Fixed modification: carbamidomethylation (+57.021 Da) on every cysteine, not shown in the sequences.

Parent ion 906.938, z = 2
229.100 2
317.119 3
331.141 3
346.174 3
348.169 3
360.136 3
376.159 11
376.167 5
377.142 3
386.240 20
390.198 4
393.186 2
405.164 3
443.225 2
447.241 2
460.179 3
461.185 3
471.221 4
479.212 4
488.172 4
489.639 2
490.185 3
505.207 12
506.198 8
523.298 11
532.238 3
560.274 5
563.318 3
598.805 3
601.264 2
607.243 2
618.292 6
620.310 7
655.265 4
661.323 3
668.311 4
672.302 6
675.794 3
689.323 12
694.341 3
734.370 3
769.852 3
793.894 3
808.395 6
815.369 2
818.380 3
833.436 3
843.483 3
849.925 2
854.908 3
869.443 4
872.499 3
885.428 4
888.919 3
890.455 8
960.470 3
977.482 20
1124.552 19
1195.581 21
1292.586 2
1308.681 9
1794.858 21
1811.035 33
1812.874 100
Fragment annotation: y4 386.240, y5 523.298, y7 833.436, y8 890.455, y9 977.482, y10 1124.552, y11 1195.581, y12 1308.681, y15++ 849.925, b3 376.159, b4 505.207, b5 618.292, b6 689.323, y9-NH3 960.470, b4-NH3 488.172, b5-NH3 601.264, b6-NH3 672.302, b7-H2O 818.380, a3 348.169, precursor 1812.874
Candidates, best first: {"NNFELAFSGYFHPAAK": "99%"}
Molecular formula: C86H117N21O23; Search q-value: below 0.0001; Source protein: Outer membrane protein beta-barrel domain-containing protein (Fjoh_1745, A5FJ38); Protein positions: 168-183; Order not shown by the fragments: N2-F3, Y10-F11, P13-K16

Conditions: The sample is from Flavobacterium johnsoniae. Sample conditions: medium: CYE medium. Enzyme: trypsin. The spectra were recorded on timsTOF Pro.